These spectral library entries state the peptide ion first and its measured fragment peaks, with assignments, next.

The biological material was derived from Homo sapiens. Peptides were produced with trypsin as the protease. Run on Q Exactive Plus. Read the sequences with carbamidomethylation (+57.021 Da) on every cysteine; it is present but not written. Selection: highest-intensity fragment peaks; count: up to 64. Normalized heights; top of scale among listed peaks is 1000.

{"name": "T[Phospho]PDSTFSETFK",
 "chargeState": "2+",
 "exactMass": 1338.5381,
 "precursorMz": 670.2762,
 "peaks": [[621.286,1000,"precursor-H3PO4^2"],[946.447,697,"y8"],[296.124,516,"b3-H3PO4"],[152.056,325],[1158.526,258,"y10"],[673.811,224],[136.061,212],[612.281,178],[638.295,172],[579.767,168,"y10^2"],[523.765,157],[859.419,152,"y7"],[564.313,146],[425.864,143],[758.367,118,"y6"],[159.113,111],[153.102,107],[278.113,103],[147.112,98,"y1"],[294.180,85,"y2"],[181.097,52,"b2-H3PO4"],[545.242,51],[120.080,47,"imm(F)"],[395.227,46,"y3"],[252.096,45],[362.027,41],[187.108,36],[129.103,34,"y1-H2O"],[279.071,25,"b2"],[246.183,23],[270.108,23],[125.728,21],[162.702,19],[211.075,18],[258.909,18]]}
Match confidence: 0.99

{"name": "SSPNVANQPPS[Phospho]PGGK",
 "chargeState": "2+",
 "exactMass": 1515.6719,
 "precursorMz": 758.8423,
 "peaks": [[136.062,1000],[719.311,951,"y7"],[621.335,901,"y7-H3PO4"],[212.103,738,"int PN"],[358.209,500,"y4"],[934.473,418,"y10-H3PO4"],[311.171,413,"y7-H3PO4^2"],[701.303,356,"y7-H2O"],[1032.448,306,"y10"],[622.821,301,"y13-H3PO4^2"],[330.059,287],[624.307,264,"int PNVANQ"],[312.048,256],[152.056,231],[427.228,229,"y5-H3PO4"],[961.416,222,"y9"],[732.367,130],[614.304,126],[299.062,116],[607.283,100],[382.205,98],[129.101,97,"y1-H2O"],[186.124,88,"y2-H2O"],[524.281,83,"y6-H3PO4"],[348.069,77],[485.237,76,"b5"],[525.208,76,"y5"],[359.029,75],[184.108,69,"int PN-CO"],[147.112,63,"y1"],[503.366,60],[340.195,58],[513.210,56],[240.095,54],[259.094,46],[120.080,44],[132.882,42]]}
Match confidence: 0.99